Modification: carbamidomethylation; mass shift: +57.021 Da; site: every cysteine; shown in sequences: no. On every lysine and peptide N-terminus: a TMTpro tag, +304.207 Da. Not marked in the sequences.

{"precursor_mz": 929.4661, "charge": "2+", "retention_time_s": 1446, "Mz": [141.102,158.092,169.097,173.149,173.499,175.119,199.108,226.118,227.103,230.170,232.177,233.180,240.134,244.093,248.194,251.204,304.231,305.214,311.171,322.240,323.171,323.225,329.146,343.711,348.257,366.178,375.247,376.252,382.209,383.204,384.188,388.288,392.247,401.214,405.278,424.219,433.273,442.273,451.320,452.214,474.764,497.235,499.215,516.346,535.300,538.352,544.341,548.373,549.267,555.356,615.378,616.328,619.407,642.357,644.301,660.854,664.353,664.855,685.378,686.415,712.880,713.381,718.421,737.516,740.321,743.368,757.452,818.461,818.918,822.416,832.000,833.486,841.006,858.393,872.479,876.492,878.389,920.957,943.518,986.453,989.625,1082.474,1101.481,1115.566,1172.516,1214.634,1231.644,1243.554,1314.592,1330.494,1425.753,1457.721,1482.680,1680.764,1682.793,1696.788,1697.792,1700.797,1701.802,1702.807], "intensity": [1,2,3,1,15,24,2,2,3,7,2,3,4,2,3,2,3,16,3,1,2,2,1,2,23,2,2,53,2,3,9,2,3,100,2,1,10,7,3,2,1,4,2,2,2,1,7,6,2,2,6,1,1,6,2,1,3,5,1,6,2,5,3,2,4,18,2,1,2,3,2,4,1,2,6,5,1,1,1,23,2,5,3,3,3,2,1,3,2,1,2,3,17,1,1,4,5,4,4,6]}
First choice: APAAAADAGDVQDPER
How sure: 99%
Modifications: only the fixed ones | Molecular formula: C71[13C]7H125N21[15N]2O29 | Calculated monoisotopic mass: 1856.9189 Da | Error: -0.7 ppm | Explained intensity: 67% | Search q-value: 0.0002 | Protein's organism: Rattus norvegicus | Measured neutral mass: 1856.918 Da
Fragment annotation: 401.214: y3, 376.252: b1, 175.119: y1, 986.453: y9, 348.257: a1, 743.368: y6, 1482.680: y15, 305.214: tag ion, 384.188: y3-NH3, 544.341: b3, 686.415: b5, 615.378: b4, 872.479: b7, 497.235: internal PAAAAD, 240.134: internal PAA, 227.103: internal PE, 383.204: y3-H2O, 1172.516: y11, 1457.721: b13, 311.171: internal PAAA, 1101.481: y10, 1115.566: b10, 1243.554: y12, 169.097: internal PA, 757.452: b6, 1314.592: y13, 516.346: a3, 158.092: y1-NH3, 499.215: y4-NH3, 644.301: y5, 244.093: internal QD, 199.108: internal PE-CO, 382.209: internal PAAAA, 1214.634: b11, 858.393: y7, 141.102: internal PA-CO, 920.957: prec-NH3++, 329.146: internal AAAD, 943.518: b8

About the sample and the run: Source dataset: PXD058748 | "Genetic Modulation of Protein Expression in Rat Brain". The sample is from Rattus norvegicus. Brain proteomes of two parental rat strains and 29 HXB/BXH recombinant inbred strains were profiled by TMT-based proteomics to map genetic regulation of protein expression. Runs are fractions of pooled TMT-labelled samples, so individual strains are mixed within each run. Sample details: material: whole brain. Proteolysis was carried out with trypsin. Fragmentation was carried out by HCD, with Orbitrap Fusion as the instrument.